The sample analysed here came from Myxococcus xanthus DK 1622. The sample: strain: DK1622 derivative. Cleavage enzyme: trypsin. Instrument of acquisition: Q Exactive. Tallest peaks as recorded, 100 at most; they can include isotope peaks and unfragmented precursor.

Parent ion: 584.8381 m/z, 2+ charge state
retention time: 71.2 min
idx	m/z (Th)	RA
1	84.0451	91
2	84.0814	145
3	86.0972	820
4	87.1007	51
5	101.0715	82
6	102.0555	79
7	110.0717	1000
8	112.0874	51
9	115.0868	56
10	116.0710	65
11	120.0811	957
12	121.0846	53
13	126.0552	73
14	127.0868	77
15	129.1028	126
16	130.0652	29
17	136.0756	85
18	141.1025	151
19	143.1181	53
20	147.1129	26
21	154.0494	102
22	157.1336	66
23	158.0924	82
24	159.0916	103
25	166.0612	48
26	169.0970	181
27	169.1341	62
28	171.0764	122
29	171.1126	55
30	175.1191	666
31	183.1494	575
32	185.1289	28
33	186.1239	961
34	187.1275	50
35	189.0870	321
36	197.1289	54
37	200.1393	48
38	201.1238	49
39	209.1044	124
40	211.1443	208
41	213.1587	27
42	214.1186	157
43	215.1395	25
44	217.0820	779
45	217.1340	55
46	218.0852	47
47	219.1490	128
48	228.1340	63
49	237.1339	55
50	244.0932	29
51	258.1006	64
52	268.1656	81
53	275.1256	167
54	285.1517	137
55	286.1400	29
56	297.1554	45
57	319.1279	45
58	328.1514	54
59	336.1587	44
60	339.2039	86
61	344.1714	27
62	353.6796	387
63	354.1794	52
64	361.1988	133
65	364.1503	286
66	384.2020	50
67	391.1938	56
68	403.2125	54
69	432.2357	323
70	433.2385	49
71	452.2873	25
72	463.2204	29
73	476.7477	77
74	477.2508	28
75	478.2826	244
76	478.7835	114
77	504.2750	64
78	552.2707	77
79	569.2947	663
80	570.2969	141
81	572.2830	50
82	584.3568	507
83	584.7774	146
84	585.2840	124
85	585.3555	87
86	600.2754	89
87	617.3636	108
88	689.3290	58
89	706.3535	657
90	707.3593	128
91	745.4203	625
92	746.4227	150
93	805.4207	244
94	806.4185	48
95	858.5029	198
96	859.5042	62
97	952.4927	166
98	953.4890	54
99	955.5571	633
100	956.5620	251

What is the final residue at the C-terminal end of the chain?
It is arginine (R).

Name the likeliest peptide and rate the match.
#1 NVPLGALLTDR - 0.99

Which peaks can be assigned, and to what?
175.1191 y1+ | 391.1938 y3+ | 504.2750 y4+ | 617.3636 y5+ | 745.4203 y7+ | 858.5029 y8+ | 955.5571 y9+ | 478.2826 y9++ | 214.1186 b2+ | 158.0924 y1-NH3+ | 186.1239 a2+ | 268.1656 int. PLG | 339.2039 int. PLGA | 452.2873 int. PLGAL | 86.0972 imm(L/I) | 112.0874 imm(R-NH3) | 87.1007 imm(L/I) isotope | 187.1275 a2+ isotope | 478.7835 y9++ isotope | 746.4227 y7+ isotope | 859.5042 y8+ isotope | 956.5620 y9+ isotope

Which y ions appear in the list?
y1, y3, y4, y5, y7, y8 and y9.

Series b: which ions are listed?
b2.

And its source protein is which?
Glucokinase (glcK, Q1CYA3), residues 87 to 97.